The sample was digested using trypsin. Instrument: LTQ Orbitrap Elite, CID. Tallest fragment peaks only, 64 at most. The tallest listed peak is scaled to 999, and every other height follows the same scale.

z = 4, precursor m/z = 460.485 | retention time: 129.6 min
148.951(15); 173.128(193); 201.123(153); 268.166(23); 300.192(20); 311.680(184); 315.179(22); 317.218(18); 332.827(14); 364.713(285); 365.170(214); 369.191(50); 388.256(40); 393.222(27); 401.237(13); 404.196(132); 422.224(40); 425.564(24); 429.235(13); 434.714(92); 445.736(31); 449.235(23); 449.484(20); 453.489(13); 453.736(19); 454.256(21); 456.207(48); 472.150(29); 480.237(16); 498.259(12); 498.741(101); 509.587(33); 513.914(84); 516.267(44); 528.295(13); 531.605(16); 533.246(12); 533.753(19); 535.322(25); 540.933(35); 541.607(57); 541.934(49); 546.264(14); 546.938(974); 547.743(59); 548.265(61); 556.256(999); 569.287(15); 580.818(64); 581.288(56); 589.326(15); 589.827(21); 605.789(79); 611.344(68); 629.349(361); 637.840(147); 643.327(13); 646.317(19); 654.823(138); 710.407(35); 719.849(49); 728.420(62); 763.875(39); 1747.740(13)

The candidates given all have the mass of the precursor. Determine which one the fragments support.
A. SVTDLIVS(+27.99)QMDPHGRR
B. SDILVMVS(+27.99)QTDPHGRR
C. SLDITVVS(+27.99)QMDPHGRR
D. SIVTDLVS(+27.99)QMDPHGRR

Best fit: D
Matches among the b and y ions: 11 for A, 4 for B, 13 for C and 18 for D.

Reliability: 90%
What each peak is: 173.128 a2, 201.123 b2, 300.192 b3, 311.680 y5++, 332.827 y8+++, 369.191 y6++, 401.237 b4, 404.196 y10+++, 429.235 IVTD internal, 434.714 y7++, 480.237 y12+++, 498.259 b5-H2O, 498.741 y8++, 513.914 y13+++, 516.267 b5, 546.938 y14+++, 547.743 y9-NH3++, 556.256 y9++, 605.789 y10++, 611.344 b6-H2O, 629.349 b6, 710.407 b7-H2O, 719.849 y12++, 728.420 b7